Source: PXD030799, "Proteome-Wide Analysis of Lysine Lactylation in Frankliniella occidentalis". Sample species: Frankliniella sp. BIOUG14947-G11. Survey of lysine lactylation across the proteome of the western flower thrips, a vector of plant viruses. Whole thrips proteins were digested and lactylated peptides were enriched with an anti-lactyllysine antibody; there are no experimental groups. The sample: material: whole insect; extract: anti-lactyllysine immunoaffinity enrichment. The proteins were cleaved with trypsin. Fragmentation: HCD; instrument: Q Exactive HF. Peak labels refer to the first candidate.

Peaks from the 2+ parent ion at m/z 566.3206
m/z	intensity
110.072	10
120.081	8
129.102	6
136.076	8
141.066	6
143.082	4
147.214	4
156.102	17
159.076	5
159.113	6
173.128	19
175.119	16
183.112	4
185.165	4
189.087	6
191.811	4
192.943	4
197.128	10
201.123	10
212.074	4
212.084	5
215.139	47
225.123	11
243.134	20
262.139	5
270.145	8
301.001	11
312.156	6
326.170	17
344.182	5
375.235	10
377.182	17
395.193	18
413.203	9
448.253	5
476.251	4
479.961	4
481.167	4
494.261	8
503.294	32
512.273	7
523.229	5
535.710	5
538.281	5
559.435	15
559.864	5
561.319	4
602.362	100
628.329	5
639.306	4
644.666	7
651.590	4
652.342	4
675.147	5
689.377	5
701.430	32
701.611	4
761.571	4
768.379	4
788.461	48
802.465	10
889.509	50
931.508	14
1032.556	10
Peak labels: 175.119 (y1), 375.235 (y2), 503.294 (y3), 602.362 (y4), 701.430 (y5), 788.461 (y6), 889.509 (y7), 243.134 (b2), 344.182 (b3), 225.123 (b2-H2O), 326.170 (b3-H2O), 413.203 (b4-H2O), 512.273 (b5-H2O), 215.139 (a2), 189.087 (internal-TS)
Top hit: ELTSVVQK[Lactyl]R
Reliability: fairly confident, 90%
Modifications: lactylation on K8 | Molecular formula: C48H86N14O17 | Matched intensity: 54% | Backbone bonds with an ion: 7 of 8 | Residues whose order the peaks leave open: E1-L2